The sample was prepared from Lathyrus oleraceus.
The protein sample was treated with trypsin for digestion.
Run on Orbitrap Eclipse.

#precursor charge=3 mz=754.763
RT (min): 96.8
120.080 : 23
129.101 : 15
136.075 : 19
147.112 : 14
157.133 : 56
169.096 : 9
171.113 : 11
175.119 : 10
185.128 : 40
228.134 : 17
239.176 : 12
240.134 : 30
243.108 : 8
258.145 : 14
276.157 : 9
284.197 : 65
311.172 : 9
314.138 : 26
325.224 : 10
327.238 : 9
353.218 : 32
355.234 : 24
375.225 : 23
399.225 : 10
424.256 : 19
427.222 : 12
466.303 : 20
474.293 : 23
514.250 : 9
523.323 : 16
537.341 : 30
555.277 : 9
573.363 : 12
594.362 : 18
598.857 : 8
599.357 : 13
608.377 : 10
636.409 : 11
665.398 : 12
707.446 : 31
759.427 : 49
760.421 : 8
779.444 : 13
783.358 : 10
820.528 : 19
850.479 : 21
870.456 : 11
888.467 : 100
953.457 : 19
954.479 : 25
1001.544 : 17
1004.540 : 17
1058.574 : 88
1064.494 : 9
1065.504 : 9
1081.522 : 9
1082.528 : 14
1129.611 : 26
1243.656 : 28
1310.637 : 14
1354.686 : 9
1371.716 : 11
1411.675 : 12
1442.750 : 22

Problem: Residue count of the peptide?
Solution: 23 residues long.

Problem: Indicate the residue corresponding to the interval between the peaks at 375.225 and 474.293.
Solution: A gap of 99.068 fits valine (V), residue mass 99.068.

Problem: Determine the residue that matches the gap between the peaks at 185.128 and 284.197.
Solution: The residue mass of valine (V) is 99.068, which matches the gap of 99.069.

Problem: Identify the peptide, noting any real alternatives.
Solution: {"ALVAPAALIAQNAGIEGEVVVEK": "99%"}

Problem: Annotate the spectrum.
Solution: {"y1": 147.112, "y2": 276.157, "y3": 375.225, "y4": 474.293, "y5": 573.363, "y7": 759.427, "y8": 888.467, "y9": 1001.544, "y10": 1058.574, "y11": 1129.611, "y12": 1243.656, "y13": 1371.716, "y14": 1442.750, "b2": 185.128, "b3": 284.197, "b4": 355.234, "b6": 523.323, "b7": 594.362, "b8": 707.446, "b9": 820.528, "y1-H2O": 129.101, "y2-H2O": 258.145, "y8-H2O": 870.456, "y13-NH3": 1354.686, "a2": 157.133, "a4": 327.238, "internal-AP": 169.096, "internal-VA": 171.113, "internal-APA": 240.134, "internal-QN": 243.108, "internal-APAA": 311.172, "internal-PAAL": 353.218, "internal-PAALI": 466.303, "internal-PAALIA": 537.341}

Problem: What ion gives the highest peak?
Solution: The peak at m/z 888.467 belongs to y8, i.e. the last 8 residues (EGEVVVEK), charge 1+.

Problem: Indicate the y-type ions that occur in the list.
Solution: y1, y2, y3, y4, y5, y7, y8, y9, y10, y11, y12, y13 and y14.

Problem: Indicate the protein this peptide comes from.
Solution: RuBisCO large subunit-binding protein subunit alpha, chloroplastic (P08926, Pisum sativum), residues 493 to 515.

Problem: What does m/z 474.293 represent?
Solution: m/z 474.293 is y4: the last 4 residues (VVEK), charge 1+.